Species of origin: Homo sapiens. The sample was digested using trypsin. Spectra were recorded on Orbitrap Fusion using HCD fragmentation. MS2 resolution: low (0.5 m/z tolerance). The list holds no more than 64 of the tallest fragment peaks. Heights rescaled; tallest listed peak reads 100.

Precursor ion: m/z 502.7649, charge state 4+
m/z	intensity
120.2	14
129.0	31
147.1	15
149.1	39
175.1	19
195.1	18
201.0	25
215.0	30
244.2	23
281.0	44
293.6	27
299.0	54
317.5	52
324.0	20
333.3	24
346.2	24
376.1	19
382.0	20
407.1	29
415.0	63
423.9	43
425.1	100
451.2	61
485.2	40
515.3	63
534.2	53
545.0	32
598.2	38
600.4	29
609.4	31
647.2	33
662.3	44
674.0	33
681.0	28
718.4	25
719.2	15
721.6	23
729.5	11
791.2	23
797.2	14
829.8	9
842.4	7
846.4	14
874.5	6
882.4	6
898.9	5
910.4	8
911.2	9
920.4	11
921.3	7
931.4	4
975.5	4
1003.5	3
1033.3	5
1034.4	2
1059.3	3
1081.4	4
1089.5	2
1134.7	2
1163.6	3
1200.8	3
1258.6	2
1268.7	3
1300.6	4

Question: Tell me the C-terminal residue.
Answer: Lysine, i.e. K.

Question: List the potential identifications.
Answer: SERAAFEELEKALSTAQK [very strong, 99%]

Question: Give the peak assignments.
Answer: 147.1 = y1, 346.2 = y3, 534.2 = y5, 647.2 = y6, 718.4 = y7, 846.4 = y8, 423.9 = y8 2+, 975.5 = y9, 545.0 = y10 2+, 609.4 = y11 2+, 674.0 = y12 2+, 598.2 = y16 3+, 515.3 = b5, 662.3 = b6, 791.2 = b7, 920.4 = b8, 1033.3 = b9, 931.4 = b17 2+, 129.0 = y1-H2O, 600.4 = y11-H2O 2+, 120.2 = immonium F, 719.2 = y7 isotope, 921.3 = b8 isotope, 1034.4 = b9 isotope

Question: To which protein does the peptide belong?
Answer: Golgin subfamily A member 4 (GOLGA4, Q13439), residues 408 to 425.

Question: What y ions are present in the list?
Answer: y1, y3, y5, y6, y7, y8, y9, y10, y11, y12 and y16.